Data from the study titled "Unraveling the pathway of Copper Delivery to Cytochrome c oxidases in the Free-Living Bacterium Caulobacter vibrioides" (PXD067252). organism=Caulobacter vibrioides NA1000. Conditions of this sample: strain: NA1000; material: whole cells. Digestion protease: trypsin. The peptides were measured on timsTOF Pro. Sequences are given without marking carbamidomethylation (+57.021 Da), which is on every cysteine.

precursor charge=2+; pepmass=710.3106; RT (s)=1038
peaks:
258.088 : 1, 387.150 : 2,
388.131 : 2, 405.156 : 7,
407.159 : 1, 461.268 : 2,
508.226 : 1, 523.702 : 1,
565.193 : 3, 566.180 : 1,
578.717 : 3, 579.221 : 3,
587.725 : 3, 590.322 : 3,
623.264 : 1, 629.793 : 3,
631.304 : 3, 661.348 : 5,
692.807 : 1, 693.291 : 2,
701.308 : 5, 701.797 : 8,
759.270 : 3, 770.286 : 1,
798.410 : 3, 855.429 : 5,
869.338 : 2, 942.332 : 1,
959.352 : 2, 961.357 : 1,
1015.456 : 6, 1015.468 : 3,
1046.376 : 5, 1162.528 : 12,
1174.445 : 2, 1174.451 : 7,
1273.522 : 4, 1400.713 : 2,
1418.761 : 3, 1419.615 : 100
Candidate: CPFCGHAESQVK [99%]
Modified residues: only the fixed ones
Formula: C59H90N18O19S2
Precursor error: -0.3 ppm
Backbone bonds with an ion: 10 of 11
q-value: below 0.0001
Protein: Transcriptional repressor NrdR (nrdR, B8H533)
Residues: 3-14
Observed mass: 1418.607 Da
Peak assignments: 461.268 = y4, 590.322 = y5, 661.348 = y6, 798.410 = y7, 855.429 = y8, 1015.468 = y9, 508.226 = y9^2, 1162.528 = y10, 258.088 = b2, 405.156 = b3, 565.193 = b4, 759.270 = b6, 959.352 = b8, 1046.376 = b9, 523.702 = b9^2, 1174.445 = b10, 587.725 = b10^2, 1273.522 = b11, 387.150 = b3-H2O, 578.717 = b10-H2O^2, 579.221 = b10-NH3^2, 701.308 = prec-H2O^2, 701.797 = prec-NH3^2, 1419.615 = prec